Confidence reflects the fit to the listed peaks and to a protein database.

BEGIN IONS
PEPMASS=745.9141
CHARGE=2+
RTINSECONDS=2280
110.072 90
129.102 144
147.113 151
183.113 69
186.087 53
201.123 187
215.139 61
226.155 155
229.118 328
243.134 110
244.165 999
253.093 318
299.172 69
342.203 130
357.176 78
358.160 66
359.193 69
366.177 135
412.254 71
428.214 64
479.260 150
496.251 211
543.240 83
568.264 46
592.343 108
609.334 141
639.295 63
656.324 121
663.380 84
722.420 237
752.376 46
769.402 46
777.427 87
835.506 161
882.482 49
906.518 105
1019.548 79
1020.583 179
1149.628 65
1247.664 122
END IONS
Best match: LDLENAILIHDPK
Estimated confidence: 0.99
Next best: n/a
Calculated mass: 1489.8140 Da
Share of listed intensity explained: 88%
Backbone bonds with an ion: 10 of 12
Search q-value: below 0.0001
Precursor neutral mass: 1489.814 Da
Order taken from the database: L1-D2, N5-A6
Matched peaks: imm. H = 110.072, y1-H2O = 129.102, y1 = 147.113, int NA = 186.087, a2 = 201.123, int LE-CO = 215.139, y2-H2O = 226.155, b2 = 229.118, int LE = 243.134, y2 = 244.165, int HD = 253.093, int NAI = 299.172, b3 = 342.203, int LEN = 357.176, int DLE = 358.160, y3 = 359.193, int IHD = 366.177, int NAIL = 412.254, int LENA = 428.214, int LIHD = 479.260, y4 = 496.251, b5-NH3 = 568.264, y5 = 609.334, b6-NH3 = 639.295, b6 = 656.324, y6 = 722.420, b7-NH3 = 752.376, b7 = 769.402, y7 = 835.506, y9 = 1020.583, y10 = 1149.628, b11 = 1247.664

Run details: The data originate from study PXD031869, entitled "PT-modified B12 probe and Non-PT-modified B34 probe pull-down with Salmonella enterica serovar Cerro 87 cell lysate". The sample analysed here came from Salmonella enterica subsp. enterica serovar Cerro. Recorded for this sample: strain: Cerro 87; material: cell lysate pull-down; medium: LB; treatment: PT-modified DNA probe B12 pull-down. The peptides come from proteins digested with trypsin. The data come from Q Exactive.